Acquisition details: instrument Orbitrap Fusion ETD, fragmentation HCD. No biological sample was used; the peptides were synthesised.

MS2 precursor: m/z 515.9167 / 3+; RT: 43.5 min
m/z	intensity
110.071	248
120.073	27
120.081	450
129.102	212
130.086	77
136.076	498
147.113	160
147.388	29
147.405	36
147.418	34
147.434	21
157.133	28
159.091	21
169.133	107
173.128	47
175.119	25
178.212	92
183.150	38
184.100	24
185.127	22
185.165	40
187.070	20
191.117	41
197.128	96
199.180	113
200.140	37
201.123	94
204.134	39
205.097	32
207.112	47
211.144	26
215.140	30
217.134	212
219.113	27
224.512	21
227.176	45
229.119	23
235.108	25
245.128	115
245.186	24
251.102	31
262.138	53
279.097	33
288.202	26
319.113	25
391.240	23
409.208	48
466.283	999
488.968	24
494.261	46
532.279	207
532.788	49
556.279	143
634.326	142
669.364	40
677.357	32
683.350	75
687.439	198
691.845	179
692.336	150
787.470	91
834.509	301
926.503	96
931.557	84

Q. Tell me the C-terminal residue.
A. The residue is lysine (K).

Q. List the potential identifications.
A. YDGFHGSIIFFDK (99%)

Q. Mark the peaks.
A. 147.113 is y1 | 262.138 is y2 | 409.208 is y3 | 556.279 is y4 | 669.364 is y5 | 926.503 is y8 | 532.279 is y9^2+ | 634.326 is y11^2+ | 691.845 is y12^2+ | 279.097 is b2 | 129.102 is y1-H2O | 130.086 is y1-NH3 | 251.102 is a2 | 110.071 is imm(H) | 120.081 is imm(F) | 136.076 is imm(Y) | 532.788 is y9^2+ isotope | 692.336 is y12^2+ isotope

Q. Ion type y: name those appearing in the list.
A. y1, y2, y3, y4, y5, y8, y9, y11 and y12.

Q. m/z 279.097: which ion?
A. Peak m/z 279.097 -> b2: the first 2 residues (YD), charge 1+.